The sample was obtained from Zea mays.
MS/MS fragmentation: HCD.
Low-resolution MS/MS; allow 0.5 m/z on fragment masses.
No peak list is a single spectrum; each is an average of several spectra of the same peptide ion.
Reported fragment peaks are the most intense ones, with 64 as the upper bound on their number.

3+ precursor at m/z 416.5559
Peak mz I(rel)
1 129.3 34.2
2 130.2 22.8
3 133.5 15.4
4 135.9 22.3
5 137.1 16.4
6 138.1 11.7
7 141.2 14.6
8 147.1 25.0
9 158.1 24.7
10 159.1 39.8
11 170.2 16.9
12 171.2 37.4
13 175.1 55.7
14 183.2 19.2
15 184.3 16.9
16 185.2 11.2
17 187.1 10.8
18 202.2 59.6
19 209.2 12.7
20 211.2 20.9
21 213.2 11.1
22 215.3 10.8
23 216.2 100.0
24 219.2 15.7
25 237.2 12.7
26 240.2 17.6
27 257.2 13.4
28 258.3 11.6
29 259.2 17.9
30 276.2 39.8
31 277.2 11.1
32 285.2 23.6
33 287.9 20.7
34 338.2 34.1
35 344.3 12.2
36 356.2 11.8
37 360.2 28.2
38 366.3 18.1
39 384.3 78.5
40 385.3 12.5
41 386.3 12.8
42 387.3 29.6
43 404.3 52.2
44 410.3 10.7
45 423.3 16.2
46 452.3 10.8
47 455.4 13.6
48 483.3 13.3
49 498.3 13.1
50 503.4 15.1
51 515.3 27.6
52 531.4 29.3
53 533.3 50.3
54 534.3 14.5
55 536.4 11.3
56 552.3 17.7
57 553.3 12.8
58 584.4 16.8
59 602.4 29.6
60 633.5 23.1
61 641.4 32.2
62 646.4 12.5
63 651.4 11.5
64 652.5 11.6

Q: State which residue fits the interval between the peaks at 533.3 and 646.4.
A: It works out to 113.1, which fits leucine or isoleucine (L/I) (residue mass 113.1).

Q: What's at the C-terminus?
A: R, that is, arginine.

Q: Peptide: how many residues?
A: A total of 10 residues.

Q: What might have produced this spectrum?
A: FVHFALEQTR
Match probability: 0.99

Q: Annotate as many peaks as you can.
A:
158.1,y1-17
175.1,y1
219.2,a2
259.2,y2-17
276.2,y2
356.2,a3
366.3,b3-18
384.3,b3
385.3,b3 13C
386.3,y3-18
387.3,y3-17
404.3,y3
515.3,y4-18
531.4,b4
533.3,y4
534.3,y4 13C
602.4,b5
646.4,y5

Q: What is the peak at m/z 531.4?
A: Ion b4 is the peak at m/z 531.4: the first 4 residues (FVHF), charge 1+.

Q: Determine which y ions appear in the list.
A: y1, y2, y3, y4 and y5.

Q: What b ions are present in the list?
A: b3, b4 and b5.